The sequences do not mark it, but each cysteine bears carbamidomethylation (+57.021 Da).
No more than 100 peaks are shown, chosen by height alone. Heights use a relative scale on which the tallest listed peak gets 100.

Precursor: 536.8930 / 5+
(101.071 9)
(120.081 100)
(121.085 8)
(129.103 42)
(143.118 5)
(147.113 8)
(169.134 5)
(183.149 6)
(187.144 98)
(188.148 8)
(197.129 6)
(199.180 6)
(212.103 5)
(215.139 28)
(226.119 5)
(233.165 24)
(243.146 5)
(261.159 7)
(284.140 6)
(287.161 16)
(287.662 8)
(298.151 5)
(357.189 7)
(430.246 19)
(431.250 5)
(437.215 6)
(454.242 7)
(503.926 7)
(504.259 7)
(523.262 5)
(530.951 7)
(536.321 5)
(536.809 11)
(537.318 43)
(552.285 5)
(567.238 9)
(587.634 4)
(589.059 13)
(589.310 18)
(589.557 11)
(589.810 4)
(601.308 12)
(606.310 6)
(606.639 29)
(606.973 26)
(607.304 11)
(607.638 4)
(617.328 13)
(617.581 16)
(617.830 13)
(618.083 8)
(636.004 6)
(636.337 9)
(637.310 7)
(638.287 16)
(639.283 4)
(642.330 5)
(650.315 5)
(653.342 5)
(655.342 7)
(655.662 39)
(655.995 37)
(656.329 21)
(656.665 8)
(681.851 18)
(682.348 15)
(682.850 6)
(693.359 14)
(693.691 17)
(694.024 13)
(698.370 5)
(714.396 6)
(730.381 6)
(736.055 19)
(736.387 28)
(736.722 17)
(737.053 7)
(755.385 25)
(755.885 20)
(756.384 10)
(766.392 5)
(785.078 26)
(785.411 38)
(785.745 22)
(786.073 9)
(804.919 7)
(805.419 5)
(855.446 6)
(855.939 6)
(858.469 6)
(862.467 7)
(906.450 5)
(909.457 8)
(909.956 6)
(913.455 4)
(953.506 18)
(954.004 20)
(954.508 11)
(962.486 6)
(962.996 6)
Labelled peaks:
- y1 +K, 147.113
- y3 +PW, 430.246
- y10²⁺, 653.342
- y11²⁺ +G, 681.851
- y12²⁺ +F, 755.385
- y12³⁺, 503.926
- y13²⁺ +V, 804.919
- y14²⁺ +T, 855.446
- y16²⁺ +PV, 953.506
- y16³⁺, 636.004
- y19³⁺ +GDK, 736.055
- y20³⁺ +F, 785.078
- b2 +TL, 215.139
- y1-H2O, 129.103
- y5-NH3, 655.342
- b2-H2O, 197.129
- a2, 187.144
- internal NP, 212.103
- internal LF-CO, 233.165
- internal LF, 261.159
- internal PW, 284.140
- Imm-F, 120.081
- Imm-F iso1, 121.085
- a2 iso1, 188.148
- y3 iso1, 431.250
- y12³⁺ iso1, 504.259
- y16³⁺ iso1, 636.337
- y11²⁺ iso1, 682.348
- y11²⁺ iso2, 682.850
- y19³⁺ iso1, 736.387
- y19³⁺ iso2, 736.722
- y19³⁺ iso3, 737.053
- y12²⁺ iso1, 755.885
- y12²⁺ iso2, 756.384
- y20³⁺ iso1, 785.411
- y20³⁺ iso2, 785.745
- y20³⁺ iso3, 786.073
- y13²⁺ iso1, 805.419
- y16²⁺ iso1, 954.004
- y16²⁺ iso2, 954.508
Rank 1: TLLFGDKPVTVFGHRNPEEIPWK, probability 0.99
PTMs: none; Molecular formula: C126H190N32O33; Error: +4.2 ppm; Share of listed intensity explained: 54%; Bond coverage: 11 of 22
Another precursor seems to contribute: NKNPFLFGSNRFETLFKNQYGR (5+, m/z 536.28): b2 243.146, b3 357.189, b4 454.242, y4 523.262, b5 601.308, y5 637.310, b6 714.396

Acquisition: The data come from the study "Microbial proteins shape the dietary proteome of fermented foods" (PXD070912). Metaproteomic survey of 17 fermented foods, each analysed in triplicate, to measure how much microbial protein contributes to the food proteome. This subset holds three tempeh runs. Digestion protease: trypsin. Measured on Orbitrap Exploris 480 (HCD).